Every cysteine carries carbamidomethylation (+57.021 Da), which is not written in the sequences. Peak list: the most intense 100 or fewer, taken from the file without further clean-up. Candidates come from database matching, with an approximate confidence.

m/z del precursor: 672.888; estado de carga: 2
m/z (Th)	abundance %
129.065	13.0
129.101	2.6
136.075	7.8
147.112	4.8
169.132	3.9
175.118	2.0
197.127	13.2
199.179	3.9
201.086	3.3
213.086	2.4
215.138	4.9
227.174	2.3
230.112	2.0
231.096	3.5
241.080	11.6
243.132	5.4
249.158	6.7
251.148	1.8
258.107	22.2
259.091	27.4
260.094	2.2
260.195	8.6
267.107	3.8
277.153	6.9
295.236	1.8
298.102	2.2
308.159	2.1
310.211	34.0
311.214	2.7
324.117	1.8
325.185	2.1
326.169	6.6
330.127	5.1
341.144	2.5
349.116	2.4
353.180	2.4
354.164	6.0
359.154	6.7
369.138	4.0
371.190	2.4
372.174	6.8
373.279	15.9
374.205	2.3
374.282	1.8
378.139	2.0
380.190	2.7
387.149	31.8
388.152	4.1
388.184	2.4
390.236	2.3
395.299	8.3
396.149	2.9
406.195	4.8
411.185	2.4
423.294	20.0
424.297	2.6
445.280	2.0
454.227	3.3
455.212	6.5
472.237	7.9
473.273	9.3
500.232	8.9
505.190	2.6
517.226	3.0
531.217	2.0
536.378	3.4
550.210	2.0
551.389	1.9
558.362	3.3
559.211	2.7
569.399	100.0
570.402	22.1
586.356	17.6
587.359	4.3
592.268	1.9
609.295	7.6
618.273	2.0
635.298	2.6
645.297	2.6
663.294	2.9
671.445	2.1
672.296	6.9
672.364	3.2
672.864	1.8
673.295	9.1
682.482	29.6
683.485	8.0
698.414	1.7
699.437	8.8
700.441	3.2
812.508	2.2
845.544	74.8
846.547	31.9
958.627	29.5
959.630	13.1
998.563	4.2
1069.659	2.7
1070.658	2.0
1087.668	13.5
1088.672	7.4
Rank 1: GAEQ(deam)IYIPVLIK
Posterior probability: 99%
PTMs: deamidation on Q4
Formula: C64H105N13O18
Monoisotopic mass: 1343.7701 Da
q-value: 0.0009
Measured neutral mass: 1343.761 Da
Order taken from the database: G1-A2, P8-V9
Explained peaks: 569.40 [y5]; 845.54 [y7]; 310.21 [int. IPV]; 846.55 [y7 M+1]; 387.15 [b4]; 682.48 [y6]; 958.63 [y8]; 259.09 [int. EQ(deam)]; 258.11 [b3]; 570.40 [y5 M+1]; 423.29 [int. IPVL]; 373.28 [y3]; 1087.67 [y9]; 197.13 [int. PV]; 959.63 [y8 M+1]; 129.07 [b2]; 241.08 [int. EQ(deam)-H2O]; 473.27 [int. YIPV]; 500.23 [b5]; 260.20 [y2]; 683.49 [y6 M+1]; 472.24 [a5]; 136.08 [imm. Y]; 1088.67 [y9 M+1]; 277.15 [int. IY]; 372.17 [int. EQ(deam)I]; 249.16 [int. IY-CO]; 359.15 [a4]; 354.16 [int. EQ(deam)I-H2O]; 243.13 [int. Q(deam)I]; 330.13 [int. AEQ(deam)]; 215.14 [int. Q(deam)I-CO]; 406.20 [int. Q(deam)IY]; 147.11 [y1]; 388.15 [b4 M+1]; 369.14 [b4-H2O]; 169.13 [int. PV-CO]; 199.18 [int. LI-CO]; 231.10 [int. EQ(deam)-CO]; 201.09 [int. AE]; 663.29 [b6]; 311.21 [int. IPV M+1]; 129.10 [y1-H2O]; 424.30 [int. IPVL M+1]; 635.30 [a6]; 374.21 [int. YIP]; 227.17 [int. LI]; 390.24 [int. IYI]; 260.09 [int. EQ(deam) M+1]; 230.11 [a3]; 374.28 [y3 M+1]

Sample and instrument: Enzymatic digestion was performed using trypsin. The instrument was Orbitrap Fusion Lumos, and the fragmentation method was HCD.